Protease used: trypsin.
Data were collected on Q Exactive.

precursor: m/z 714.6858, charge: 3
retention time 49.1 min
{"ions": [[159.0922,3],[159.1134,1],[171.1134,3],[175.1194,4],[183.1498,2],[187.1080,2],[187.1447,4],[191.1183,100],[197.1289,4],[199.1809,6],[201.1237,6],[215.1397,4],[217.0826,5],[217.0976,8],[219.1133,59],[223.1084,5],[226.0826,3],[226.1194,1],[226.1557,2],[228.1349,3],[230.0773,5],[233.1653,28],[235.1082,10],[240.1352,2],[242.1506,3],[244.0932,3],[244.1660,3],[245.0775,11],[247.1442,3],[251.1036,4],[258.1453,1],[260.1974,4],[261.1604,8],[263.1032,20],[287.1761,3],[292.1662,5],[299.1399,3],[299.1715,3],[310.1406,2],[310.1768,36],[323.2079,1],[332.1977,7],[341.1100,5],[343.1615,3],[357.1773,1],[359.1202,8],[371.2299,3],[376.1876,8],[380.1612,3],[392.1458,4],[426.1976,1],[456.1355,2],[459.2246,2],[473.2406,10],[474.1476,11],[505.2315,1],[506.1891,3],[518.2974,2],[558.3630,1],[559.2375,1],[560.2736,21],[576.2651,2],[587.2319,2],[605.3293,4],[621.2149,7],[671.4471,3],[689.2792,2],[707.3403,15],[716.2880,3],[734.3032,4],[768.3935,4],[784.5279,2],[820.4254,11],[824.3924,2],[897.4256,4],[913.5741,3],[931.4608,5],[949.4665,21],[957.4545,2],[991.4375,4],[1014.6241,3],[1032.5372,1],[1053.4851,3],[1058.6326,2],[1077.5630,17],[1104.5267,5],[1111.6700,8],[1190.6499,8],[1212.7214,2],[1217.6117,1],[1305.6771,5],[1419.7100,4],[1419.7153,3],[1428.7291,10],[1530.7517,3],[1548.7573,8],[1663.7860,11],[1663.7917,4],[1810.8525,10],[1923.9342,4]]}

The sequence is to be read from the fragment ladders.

Precursor neutral mass is 2141.036 Da (m/z 714.6858, charge state 3+).

y fragments, read from the C-terminus, starting with one water and one proton (19.018):
y2 310.1768: +291.1590 = a gap, perhaps K + Y
y3 473.2406: +163.0638 = Y
y4 560.2736: +87.0330 = S
y5 707.3403: +147.0667 = F
y6 820.4254: +113.0851 = L/I
y7 949.4665: +129.0411 = E
y8 1077.5630: +128.0965 = K
y9 1190.6499: +113.0869 = L/I
y10 1305.6771: +115.0272 = D
y11 1419.7153: +114.0382 = N
y12 1548.7573: +129.0420 = E
y13 1663.7860: +115.0287 = D
y14 1810.8525: +147.0665 = F
y15 1923.9342: +113.0817 = L/I
Step from the last y ion to MH+: 218.11 = a gap, perhaps A + F

Stepping through the b ions from the N-terminus, beginning from a proton (1.007):
b2 219.1133: +218.1060 = a gap, perhaps A + F
b3 332.1977: +113.0844 = L/I

That gives {218.1060}LFDENDLKELFSY{291.1590}; these steps do not settle the rest. L is written for L/I.

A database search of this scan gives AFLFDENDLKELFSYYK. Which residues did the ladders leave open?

AF accounts for the 218.1060 gap (calc. 218.106).
YK accounts for the 291.1590 gap (calc. 291.158).
Whole peptide: calculated 2141.036 Da, measured 2141.036.

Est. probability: 99%
Ion assignments: 191.1183 a2 | 217.0826 DE-CO internal | 217.0976 FS-H2O internal | 219.1133 b2 | 223.1084 SY-CO internal | 226.0826 EN-H2O internal | 230.0773 ND internal | 233.1653 FL-CO internal | 235.1082 FS internal | 240.1352 KE-H2O internal | 244.0932 EN internal | 245.0775 DE internal | 251.1036 SY internal | 258.1453 KE internal | 261.1604 FL internal | 263.1032 FD internal | 292.1662 y2-H2O | 310.1768 y2 | 332.1977 b3 | 341.1100 DEN-H2O internal | 343.1615 NDL internal | 359.1202 DEN internal | 371.2299 LKE internal | 376.1876 LFD internal | 392.1458 FDE internal | 473.2406 y3 | 474.1476 DEND internal | 505.2315 LFDE internal | 506.1891 FDEN internal | 518.2974 KELF internal | 560.2736 y4 | 707.3403 y5 | 820.4254 y6 | 897.4256 y14-NH3²⁺ | 931.4608 y7-H2O | 949.4665 y7 | 1077.5630 y8 | 1190.6499 y9 | 1305.6771 y10 | 1419.7153 y11 | 1530.7517 y12-H2O | 1548.7573 y12 | 1663.7860 y13 | 1810.8525 y14 | 1923.9342 y15